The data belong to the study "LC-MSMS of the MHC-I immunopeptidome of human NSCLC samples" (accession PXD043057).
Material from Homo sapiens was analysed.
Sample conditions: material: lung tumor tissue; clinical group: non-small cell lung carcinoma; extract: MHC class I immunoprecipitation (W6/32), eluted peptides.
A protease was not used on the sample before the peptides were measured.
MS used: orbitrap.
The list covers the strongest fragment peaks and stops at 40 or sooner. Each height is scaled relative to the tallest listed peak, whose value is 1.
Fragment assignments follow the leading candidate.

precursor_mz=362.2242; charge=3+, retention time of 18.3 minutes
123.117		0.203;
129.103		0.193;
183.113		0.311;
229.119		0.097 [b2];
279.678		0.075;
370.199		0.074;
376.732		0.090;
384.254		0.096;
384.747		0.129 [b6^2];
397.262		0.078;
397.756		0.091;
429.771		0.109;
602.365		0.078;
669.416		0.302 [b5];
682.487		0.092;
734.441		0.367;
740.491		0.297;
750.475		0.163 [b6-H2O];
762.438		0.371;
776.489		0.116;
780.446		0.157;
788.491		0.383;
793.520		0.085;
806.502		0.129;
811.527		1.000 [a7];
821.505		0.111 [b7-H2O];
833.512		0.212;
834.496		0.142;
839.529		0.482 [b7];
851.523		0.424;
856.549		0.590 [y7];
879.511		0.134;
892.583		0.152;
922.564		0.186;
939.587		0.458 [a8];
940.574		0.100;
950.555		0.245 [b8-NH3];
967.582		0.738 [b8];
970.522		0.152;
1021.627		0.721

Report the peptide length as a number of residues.
Residues: 9.

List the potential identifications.
EVRRKVAQV [very strong, 99%]

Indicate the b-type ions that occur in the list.
b2, b5, b6, b7 and b8.